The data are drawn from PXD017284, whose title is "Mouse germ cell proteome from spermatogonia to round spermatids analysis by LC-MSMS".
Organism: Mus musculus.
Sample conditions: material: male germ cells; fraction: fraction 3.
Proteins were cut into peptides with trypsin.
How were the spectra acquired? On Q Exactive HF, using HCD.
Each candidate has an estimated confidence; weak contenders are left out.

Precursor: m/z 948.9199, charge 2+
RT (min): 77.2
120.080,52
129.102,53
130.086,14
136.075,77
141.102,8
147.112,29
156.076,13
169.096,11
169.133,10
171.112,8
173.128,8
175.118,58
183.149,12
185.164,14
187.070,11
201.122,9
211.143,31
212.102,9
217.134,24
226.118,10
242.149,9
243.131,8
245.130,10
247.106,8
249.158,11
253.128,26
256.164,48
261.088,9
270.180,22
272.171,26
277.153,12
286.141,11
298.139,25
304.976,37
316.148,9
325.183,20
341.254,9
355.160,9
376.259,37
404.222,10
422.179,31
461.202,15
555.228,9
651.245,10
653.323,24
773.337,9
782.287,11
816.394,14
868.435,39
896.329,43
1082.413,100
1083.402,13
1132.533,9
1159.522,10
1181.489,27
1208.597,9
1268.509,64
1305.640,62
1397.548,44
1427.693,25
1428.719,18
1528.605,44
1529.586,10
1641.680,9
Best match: VGVLMESVWNMNDSC[Carbamidomethyl]R
Confidence: very high, 99%
Mods: carbamidomethylation on C15; Molecular formula: C78H125N23O26S3; Error: -4.0 ppm; Matched intensity: 37%; Cleavages seen: 9 of 15; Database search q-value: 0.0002; Protein: E3 ubiquitin-protein ligase UBR5 (Ubr5, Q80TP3); Protein positions: 552-567; Taxon: Mus musculus; Measured neutral mass: 1895.825 Da
Assigned peaks:
mz,ion
129.102,a2
175.118,y1
256.164,b3
270.180,internal GVL
298.139,internal ESV-H2O
316.148,internal ESV
422.179,y3
461.202,internal LMES
651.245,y5
782.287,y6
896.329,y7
1082.413,y8
1268.509,y10
1397.548,y11
1641.680,y13